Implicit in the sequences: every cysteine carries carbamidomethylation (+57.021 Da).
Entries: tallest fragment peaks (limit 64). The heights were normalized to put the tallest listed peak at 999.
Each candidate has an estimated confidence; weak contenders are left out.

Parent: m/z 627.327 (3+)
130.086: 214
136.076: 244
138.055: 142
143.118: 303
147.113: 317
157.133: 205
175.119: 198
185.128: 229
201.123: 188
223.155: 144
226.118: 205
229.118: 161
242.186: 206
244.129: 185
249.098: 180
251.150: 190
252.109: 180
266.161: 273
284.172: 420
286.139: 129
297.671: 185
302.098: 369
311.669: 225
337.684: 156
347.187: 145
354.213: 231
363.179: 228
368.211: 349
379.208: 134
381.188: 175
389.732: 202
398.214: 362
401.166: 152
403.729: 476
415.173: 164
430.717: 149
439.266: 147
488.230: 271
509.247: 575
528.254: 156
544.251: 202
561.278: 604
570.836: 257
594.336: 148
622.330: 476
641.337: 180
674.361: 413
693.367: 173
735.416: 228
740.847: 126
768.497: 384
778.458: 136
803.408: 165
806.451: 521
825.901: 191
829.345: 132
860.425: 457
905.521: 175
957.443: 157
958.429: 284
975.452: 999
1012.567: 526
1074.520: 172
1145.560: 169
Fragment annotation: 130.086 y1-NH3, 136.076 Imm-Y, 147.113 y1, 157.133 int(LA-CO), 185.128 int(LA), 223.155 int(HI-CO), 226.118 b2-H2O, 244.129 b2, 251.150 int(HI), 252.109 int(NH), 266.161 y2-H2O, 284.172 y2, 286.139 int(AVN[Deamidated]), 302.098 int(N[Deamidated]GE), 311.669 b5^2, 337.684 y5^2, 368.211 b6^2, 379.208 int(QHI), 381.188 y3-NH3, 398.214 y3, 401.166 int(VN[Deamidated]GE), 403.729 b7^2, 415.173 int(YNH), 430.717 y7^2, 488.230 y8^2, 509.247 b4, 528.254 int(IYNH), 544.251 y4-NH3, 561.278 y4, 594.336 a5, 622.330 b5, 674.361 y5, 735.416 b6, 778.458 a7, 803.408 y6, 806.451 b7, 860.425 y7, 905.521 b8, 957.443 y8-H2O, 958.429 y8-NH3, 975.452 y8, 1074.520 y9, 1145.560 y10
Best hit: DKQHILAVN[Deamidated]GEIYNHK - 99%
PTMs: deamidation on N9; Matched intensity: 73%; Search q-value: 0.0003; Source protein: asparagine synthase (glutamine-hydrolyzing) (asnB, B6EHL2); Residues: 67-82; Stretches of unproven order: D1-K2, Q3-H4

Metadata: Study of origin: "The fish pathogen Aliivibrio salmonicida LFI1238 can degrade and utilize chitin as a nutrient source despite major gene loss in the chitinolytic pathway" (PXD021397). The sample derives from Aliivibrio salmonicida LFI1238. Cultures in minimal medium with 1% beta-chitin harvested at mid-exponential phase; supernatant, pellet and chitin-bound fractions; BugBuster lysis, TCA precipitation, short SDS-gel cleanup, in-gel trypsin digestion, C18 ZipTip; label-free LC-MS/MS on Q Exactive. Sample conditions: strain: LFI1238; medium: minimal medium with 1% beta-chitin as sole carbon source; time: mid-exponential phase. Proteins were proteolysed with trypsin. These are HCD spectra acquired on Q Exactive.